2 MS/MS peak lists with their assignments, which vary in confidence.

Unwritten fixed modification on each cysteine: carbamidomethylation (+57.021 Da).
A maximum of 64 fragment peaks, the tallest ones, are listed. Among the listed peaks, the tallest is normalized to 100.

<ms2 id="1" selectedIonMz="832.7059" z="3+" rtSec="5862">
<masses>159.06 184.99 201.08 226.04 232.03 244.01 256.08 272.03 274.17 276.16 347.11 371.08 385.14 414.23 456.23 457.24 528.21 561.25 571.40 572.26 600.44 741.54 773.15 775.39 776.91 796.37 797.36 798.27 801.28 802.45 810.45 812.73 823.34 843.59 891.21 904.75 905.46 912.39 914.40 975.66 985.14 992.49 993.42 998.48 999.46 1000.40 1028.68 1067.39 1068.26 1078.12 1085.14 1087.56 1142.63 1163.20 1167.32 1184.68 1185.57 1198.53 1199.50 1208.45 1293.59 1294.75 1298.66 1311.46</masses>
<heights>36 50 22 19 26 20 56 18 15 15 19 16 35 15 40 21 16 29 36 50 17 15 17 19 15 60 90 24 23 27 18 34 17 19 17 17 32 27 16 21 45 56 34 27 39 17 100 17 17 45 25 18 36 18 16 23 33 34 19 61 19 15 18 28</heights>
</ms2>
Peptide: QPPDSGPMCDLLWSDPQPQN(deam)GR [very strong, 98%]
Theoretical neutral mass: 2495.0846 Da; Bonds covered: 12 of 21; Observed mass: 2495.096 Da
Identified fragments:
797.36,y7
572.26,y5
999.46,y9
159.06,immonium W
1198.53,b11
1185.57,y10
1311.46,b12
912.39,y8
232.03,y2
798.27,y7 13C
1184.68,y21 2+
1199.50,b11 13C
226.04,b2
347.11,y3
1293.59,b12-H2O
1087.56,y19 2+
810.45,b8
1298.66,y11
1000.40,y9 13C
1067.39,b10-H2O
1294.75,b12-H2O 13C

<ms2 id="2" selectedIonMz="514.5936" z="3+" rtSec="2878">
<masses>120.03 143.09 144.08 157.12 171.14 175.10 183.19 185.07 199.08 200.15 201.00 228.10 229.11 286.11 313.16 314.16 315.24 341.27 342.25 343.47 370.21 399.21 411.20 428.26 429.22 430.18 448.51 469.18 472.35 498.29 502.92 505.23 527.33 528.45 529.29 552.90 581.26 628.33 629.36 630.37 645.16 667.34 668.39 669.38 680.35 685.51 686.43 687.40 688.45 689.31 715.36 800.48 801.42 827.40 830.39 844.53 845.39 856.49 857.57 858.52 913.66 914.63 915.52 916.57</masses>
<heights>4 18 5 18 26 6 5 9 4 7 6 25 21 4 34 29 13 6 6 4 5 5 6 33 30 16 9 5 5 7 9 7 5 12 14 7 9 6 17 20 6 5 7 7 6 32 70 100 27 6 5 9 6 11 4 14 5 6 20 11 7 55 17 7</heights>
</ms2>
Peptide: SGR(me)GTGRGGGGGGGGGAPR [weak, 60%]; or SGRGTGR(me)GGGGGGGGGAPR [very weak, 25%]; or other [very weak, 15%]
Too few site-determining ions to place the modification firmly.
Observed mass: 1540.759 Da
Identified fragments (first sequence):
686.43,b7
914.63,b11
685.51,y9
857.57,b10
157.12,y1-H2O
915.52,b11 13C
858.52,b10 13C
800.48,b9
175.10,y1
856.49,y12
628.33,y8

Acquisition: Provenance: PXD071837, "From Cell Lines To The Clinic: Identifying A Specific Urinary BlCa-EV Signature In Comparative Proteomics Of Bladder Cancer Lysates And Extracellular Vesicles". Taxon: Homo sapiens. The digesting enzyme was trypsin. How were the spectra acquired? On Orbitrap Eclipse, using HCD. MS2 resolution: low (0.5 m/z tolerance).